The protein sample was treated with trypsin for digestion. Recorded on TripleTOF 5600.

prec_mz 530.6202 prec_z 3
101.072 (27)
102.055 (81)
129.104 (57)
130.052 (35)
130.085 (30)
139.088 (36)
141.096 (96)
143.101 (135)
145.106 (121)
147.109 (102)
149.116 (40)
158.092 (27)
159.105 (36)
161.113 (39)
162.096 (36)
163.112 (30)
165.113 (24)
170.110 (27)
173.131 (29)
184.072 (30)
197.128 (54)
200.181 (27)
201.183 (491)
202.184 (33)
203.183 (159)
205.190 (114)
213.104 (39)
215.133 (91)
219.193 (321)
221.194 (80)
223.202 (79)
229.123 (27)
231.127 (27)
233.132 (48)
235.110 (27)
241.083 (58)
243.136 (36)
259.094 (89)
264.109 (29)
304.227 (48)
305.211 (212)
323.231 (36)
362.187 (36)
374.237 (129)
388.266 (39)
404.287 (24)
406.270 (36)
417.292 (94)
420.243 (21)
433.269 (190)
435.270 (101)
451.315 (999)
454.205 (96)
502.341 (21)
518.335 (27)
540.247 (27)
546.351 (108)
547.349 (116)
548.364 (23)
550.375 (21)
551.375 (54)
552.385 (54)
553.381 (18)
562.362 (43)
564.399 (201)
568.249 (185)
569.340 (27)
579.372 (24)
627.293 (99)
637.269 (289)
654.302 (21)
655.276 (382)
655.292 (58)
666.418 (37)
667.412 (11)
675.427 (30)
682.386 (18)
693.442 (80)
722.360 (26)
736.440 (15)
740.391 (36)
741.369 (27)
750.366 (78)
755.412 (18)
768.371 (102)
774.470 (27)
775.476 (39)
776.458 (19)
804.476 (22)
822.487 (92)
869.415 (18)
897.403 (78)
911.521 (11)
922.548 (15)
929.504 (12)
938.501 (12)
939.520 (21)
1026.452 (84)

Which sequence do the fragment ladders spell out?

With a charge of 3+, the precursor at m/z 530.6202 amounts to 1588.839 Da as a neutral molecule.

We read the y series from the C-terminus, starting from water plus a proton (19.018):
y1 451.315: +432.297 = K(+304.21)
y2 564.399: +113.084 = L/I
y3 693.442: +129.043 = E
y4 822.487: +129.045 = E
MH+ minus the last y ion: 767.36 = an open gap

b ions, from the N-terminus, starting at a proton (1.007):
b1 454.205: +453.198 = C(+45.99) with the terminal +304.21
b2 568.249: +114.044 = N
b3 655.292: +87.043 = S
b4 768.371: +113.079 = L/I
b5 897.403: +129.032 = E
b6 1026.452: +129.049 = E
End of the b ladder to MH+ - H2O: 545.38 = possibly K(+304.21) + L/I

matched_peptide = [iTRAQ8plex]-C[Methylthio]NSLEEIK[iTRAQ8plex]; calculated_mass = 1588.841 Da. These steps cannot tell L from I.

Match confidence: confident, 99%
Identified fragments: 102.055 (Imm-E), 305.211 (cleaved tag), 451.315 (y1), 454.205 (b1), 540.247 (a2), 564.399 (y2), 568.249 (b2), 627.293 (a3), 637.269 (b3-H2O), 655.292 (b3), 675.427 (y3-H2O), 693.442 (y3), 750.366 (b4-H2O), 768.371 (b4), 804.476 (y4-H2O), 822.487 (y4), 869.415 (a5), 897.403 (b5), 1026.452 (b6)